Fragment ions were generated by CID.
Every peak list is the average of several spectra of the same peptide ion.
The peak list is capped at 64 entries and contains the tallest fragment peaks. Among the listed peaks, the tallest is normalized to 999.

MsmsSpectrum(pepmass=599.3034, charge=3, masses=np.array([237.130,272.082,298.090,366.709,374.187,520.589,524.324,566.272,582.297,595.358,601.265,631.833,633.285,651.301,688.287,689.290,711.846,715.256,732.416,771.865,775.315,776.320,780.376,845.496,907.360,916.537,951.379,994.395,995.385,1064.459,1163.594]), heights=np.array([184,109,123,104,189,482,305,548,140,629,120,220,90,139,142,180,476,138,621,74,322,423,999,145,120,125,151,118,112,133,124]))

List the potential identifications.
{"VHHC(+57.02)VSC(+57.02)AIHAHIVR": "almost certain, 99%"}

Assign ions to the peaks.
| m/z | ion |
|---|---|
| 524.324 | y4 |
| 595.358 | y5 |
| 732.416 | y6 |
| 366.709 | y6(2+) |
| 845.496 | y7 |
| 916.537 | y8 |
| 1163.594 | y10 |
| 582.297 | y10(2+) |
| 631.833 | y11(2+) |
| 711.846 | y12(2+) |
| 780.376 | y13(2+) |
| 520.589 | y13(3+) |
| 566.272 | y14(3+) |
| 237.130 | b2 |
| 374.187 | b3 |
| 633.285 | b5 |
| 951.379 | b8 |
| 1064.459 | b9 |
| 601.265 | b10(2+) |
| 771.865 | y13-NH3(2+) |
| 298.090 | internal-HC(+57.02) |